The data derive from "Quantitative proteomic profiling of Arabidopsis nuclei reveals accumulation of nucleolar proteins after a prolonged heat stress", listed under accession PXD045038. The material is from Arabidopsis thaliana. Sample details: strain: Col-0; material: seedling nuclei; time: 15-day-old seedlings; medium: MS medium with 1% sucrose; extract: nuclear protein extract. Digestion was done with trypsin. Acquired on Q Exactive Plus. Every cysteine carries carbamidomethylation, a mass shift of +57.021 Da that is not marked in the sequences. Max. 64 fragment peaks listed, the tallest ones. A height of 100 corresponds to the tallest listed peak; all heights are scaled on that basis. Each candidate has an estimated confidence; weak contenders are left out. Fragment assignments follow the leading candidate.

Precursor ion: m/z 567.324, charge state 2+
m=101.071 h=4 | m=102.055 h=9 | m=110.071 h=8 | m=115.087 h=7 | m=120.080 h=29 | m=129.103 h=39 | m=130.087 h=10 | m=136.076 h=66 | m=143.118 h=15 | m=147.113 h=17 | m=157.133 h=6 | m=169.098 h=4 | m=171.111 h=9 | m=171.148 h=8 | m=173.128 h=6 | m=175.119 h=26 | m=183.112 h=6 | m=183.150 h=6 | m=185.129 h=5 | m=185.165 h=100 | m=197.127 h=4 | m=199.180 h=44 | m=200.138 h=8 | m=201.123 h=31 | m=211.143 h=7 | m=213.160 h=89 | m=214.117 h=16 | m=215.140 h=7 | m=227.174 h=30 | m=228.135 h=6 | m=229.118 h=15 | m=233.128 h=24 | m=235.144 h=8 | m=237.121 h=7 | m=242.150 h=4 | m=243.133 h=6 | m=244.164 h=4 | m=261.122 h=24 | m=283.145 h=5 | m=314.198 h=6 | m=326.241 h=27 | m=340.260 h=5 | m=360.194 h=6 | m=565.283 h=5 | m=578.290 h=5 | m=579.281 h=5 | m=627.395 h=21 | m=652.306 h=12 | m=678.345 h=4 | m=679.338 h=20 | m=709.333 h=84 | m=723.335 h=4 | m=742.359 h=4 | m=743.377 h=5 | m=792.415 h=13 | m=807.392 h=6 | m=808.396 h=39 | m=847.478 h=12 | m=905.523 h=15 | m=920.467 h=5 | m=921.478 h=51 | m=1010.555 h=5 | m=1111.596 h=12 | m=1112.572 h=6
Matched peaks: 175.119 -> y1 +R, 565.283 -> y5, 283.145 -> y5 2+, 652.306 -> y6 +S, 709.333 -> y7 +G, 808.396 -> y8 +V, 921.478 -> y9 +L, 213.160 -> b2 +LV, 326.241 -> b3 +L, 185.165 -> a2
Proposed sequence: LVLVGSTGTMR
P(correct): 99%
Other possibilities: none found
Theoretical neutral mass: 1132.6274 Da; Intensity explained: 40%; Bond coverage: 6 of 10; Order not shown by the fragments: L1-V2, T7-M10